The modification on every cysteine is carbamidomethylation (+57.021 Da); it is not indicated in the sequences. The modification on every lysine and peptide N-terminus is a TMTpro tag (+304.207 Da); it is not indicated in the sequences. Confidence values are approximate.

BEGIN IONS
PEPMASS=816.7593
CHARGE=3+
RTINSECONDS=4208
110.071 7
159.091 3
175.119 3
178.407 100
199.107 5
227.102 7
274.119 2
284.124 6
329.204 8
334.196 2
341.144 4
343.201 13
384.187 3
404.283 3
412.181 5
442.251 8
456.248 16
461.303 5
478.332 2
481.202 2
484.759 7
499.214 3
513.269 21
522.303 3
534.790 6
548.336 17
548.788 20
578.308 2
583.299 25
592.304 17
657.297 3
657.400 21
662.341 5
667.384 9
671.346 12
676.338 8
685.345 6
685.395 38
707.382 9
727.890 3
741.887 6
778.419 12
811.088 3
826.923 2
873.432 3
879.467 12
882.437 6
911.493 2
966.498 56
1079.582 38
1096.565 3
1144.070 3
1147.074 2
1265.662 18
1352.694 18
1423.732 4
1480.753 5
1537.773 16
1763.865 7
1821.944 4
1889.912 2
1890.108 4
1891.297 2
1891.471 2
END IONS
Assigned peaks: y1 = 175.119, y4 = 522.303, y6 = 707.382, y7 = 778.419, y8 = 879.467, y9 = 966.498, y10 = 1079.582, y11 = 1265.662, y12 = 1352.694, y13 = 1423.732, y14 = 1480.753, y15 = 1537.773, y17 = 1763.865, y17^2 = 882.437, b1 = 404.283, b2 = 461.303, b3 = 548.336, b4 = 685.395, b4^2 = 343.201, b6 = 911.493, b6^2 = 456.248, b7^2 = 484.759, b8^2 = 513.269, b9 = 1096.565, b9^2 = 548.788, b10^2 = 592.304, b11^2 = 685.345, b12^2 = 741.887, y17-H2O^2 = 873.432, b4-H2O = 667.384, b4-H2O^2 = 334.196, b10-H2O^2 = 583.299, b11-H2O^2 = 676.338, b14-H2O^2 = 826.923, a4 = 657.400, parent-NH3^3 = 811.088, int(PE-CO) = 199.107, int(PE) = 227.102, int(SW) = 274.119, int(PEG) = 284.124, int(PEGG) = 341.144, int(PEGGA) = 412.181, int(PEGGAS) = 499.214, Imm-H = 110.071, Imm-W = 159.091
First choice: VGSHPEGGASWLSTAANFLSR
Reliability: 99%
Alternatives: -
PTMs: only the fixed ones | Chemical formula: C102[13C]7H167N29[15N]2O33 | Cleavages seen: 16 of 20 | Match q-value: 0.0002 | Protein match: Armadillo repeat-containing protein 1 (ARMC1, Q9NVT9) | Residues: 258-278 | Protein's organism: Homo sapiens | Residues the ladder does not order: P5-E6, A16-N17, F18-S20

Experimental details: In terms of species, the sample is from Homo sapiens. Enzymatic digestion was performed using trypsin. The instrument in this experiment was Orbitrap Fusion Lumos; ions were fragmented by HCD.